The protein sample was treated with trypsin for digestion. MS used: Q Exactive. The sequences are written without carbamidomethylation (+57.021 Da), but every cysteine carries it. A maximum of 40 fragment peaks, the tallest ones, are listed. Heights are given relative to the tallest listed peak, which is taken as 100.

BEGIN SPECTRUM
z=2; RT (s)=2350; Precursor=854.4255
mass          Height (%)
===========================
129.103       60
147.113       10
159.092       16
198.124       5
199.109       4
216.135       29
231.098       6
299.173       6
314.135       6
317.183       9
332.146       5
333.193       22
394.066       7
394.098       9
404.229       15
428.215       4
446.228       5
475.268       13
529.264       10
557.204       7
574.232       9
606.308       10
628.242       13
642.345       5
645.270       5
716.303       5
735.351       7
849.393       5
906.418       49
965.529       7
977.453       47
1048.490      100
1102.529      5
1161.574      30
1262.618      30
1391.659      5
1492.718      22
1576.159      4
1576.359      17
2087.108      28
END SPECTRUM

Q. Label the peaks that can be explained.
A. 147.113 is y1, 333.193 is y2, 404.229 is y3, 475.268 is y4, 606.308 is y5, 735.351 is y6, 849.393 is y7, 906.418 is y8, 977.453 is y9, 1048.490 is y10, 1161.574 is y11, 1262.618 is y12, 1391.659 is y13, 1492.718 is y14, 216.135 is b2, 317.183 is b3, 446.228 is b4, 129.103 is y1-H2O, 198.124 is b2-H2O, 199.109 is b2-NH3, 299.173 is b3-H2O, 428.215 is b4-H2O, 529.264 is b5-H2O, 642.345 is b6-H2O, 231.098 is internal-TE, 314.135 is internal-TET-H2O, 332.146 is internal-TET, 159.092 is imm W

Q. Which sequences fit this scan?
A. SKTETIAAGNEMAAWK, probability 99%

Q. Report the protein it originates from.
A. ZinT/AdcA family metal-binding protein (FUT82_06930, A0AAE6M7V6, Treponema phagedenis), residues 30 to 45 (shared; other genes: 1).